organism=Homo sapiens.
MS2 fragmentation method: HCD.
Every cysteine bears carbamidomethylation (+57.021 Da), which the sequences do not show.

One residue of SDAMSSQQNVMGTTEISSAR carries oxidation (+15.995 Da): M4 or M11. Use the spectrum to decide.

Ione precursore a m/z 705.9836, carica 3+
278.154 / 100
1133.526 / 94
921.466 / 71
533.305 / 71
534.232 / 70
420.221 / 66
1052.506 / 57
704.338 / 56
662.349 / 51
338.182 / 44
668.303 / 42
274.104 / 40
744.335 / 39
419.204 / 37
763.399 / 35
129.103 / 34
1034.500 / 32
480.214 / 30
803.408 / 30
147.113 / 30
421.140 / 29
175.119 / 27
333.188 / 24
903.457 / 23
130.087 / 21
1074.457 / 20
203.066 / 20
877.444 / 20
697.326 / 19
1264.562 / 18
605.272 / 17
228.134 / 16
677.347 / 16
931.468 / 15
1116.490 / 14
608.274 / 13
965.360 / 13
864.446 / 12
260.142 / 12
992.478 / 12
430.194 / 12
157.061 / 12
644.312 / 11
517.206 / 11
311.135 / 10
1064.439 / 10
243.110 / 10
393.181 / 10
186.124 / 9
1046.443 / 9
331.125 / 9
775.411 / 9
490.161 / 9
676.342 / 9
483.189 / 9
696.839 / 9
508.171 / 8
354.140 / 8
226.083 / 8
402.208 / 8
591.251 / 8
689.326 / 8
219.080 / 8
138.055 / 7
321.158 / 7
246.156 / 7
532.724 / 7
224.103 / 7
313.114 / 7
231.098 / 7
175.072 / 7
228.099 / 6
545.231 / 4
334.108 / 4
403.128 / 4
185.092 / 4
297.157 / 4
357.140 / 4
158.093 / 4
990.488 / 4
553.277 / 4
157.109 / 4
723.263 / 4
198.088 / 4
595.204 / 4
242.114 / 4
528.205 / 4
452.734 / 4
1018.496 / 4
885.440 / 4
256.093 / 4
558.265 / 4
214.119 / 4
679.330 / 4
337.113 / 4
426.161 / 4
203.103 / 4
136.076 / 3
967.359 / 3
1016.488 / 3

The position is M4, as in SDAM(ox)SSQQNVMGTTEISSAR. M4 fits b4 at 421.140, b9 at 965.360 and y10 at 1052.506; the alternative, M11, fails to.

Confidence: 0.99
Fragment matches:
mz,ion
157.109,y1-H2O
158.093,y1-NH3
175.072,a2
175.119,y1
203.066,b2
246.156,y2
256.093,b3-H2O
274.104,b3
333.188,y3
334.108,internal DAM(ox)
357.140,b4-CH4SO
402.208,y4-H2O
403.128,b4-H2O
420.221,y4
421.140,b4
490.161,b5-H2O
508.171,b5
533.305,y5
595.204,b6
662.349,y6
723.263,b7
763.399,y7
864.446,y8
903.457,y9-H2O
921.466,y9
965.360,b9
1034.500,y10-H2O
1052.506,y10
1064.439,b10